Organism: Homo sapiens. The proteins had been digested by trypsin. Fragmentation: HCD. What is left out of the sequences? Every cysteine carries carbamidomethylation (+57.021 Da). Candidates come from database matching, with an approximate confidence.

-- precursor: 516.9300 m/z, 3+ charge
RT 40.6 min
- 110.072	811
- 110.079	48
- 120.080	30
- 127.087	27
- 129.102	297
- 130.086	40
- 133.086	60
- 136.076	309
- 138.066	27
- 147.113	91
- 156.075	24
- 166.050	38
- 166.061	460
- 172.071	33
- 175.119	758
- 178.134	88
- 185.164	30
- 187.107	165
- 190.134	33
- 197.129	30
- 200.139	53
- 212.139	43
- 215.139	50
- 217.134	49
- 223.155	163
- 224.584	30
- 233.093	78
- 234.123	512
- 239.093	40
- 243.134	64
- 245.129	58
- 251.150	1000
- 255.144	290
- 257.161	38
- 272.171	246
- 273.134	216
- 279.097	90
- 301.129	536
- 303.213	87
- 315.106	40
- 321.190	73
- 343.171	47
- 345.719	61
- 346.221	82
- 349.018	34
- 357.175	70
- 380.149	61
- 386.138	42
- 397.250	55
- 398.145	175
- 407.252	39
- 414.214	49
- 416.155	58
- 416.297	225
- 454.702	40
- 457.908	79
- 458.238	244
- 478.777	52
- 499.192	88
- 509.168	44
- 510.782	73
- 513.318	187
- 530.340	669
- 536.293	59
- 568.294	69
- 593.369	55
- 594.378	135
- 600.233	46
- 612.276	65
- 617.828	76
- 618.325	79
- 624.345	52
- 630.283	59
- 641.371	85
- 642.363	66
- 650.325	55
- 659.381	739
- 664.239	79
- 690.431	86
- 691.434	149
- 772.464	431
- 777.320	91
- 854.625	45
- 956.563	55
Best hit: IHYDTM(+15.99)IENLKR 90%
Mods: oxidation on M6 | Calculated monoisotopic mass: 1547.7766 Da | Matched intensity: 60% | Cleavages seen: 10 of 11 | Protein match: LIM/homeobox protein Lhx6 (LHX6, Q9UPM6) | Location: 183-194 | Organism: Homo sapiens | Observed mass: 1547.768 Da
Ions assigned: 175.12 (y(1)); 303.21 (y(2)); 416.30 (y(3)); 530.34 (y(4)); 659.38 (y(5)); 772.46 (y(6)); 510.78 (y(8)^2); 568.29 (y(9)^2); 251.15 (b(2)); 414.21 (b(3)); 630.28 (b(5)); 777.32 (b(6)); 200.14 (y(3)-NH3^2); 513.32 (y(4)-NH3); 257.16 (y(4)-NH3^2); 641.37 (y(5)-H2O); 642.36 (y(5)-NH3); 321.19 (y(5)-H2O^2); 478.78 (y(8)-CH4SO^2); 536.29 (y(9)-CH4SO^2); 612.28 (b(5)-H2O); 223.16 (a(2)); 215.14 (int. IE-CO); 243.13 (int. IE); 273.13 (int. HY-CO); 279.10 (int. YD); 301.13 (int. HY); 357.18 (int. IEN); 416.16 (int. HYD); 110.07 (imm(H)); 136.08 (imm(Y))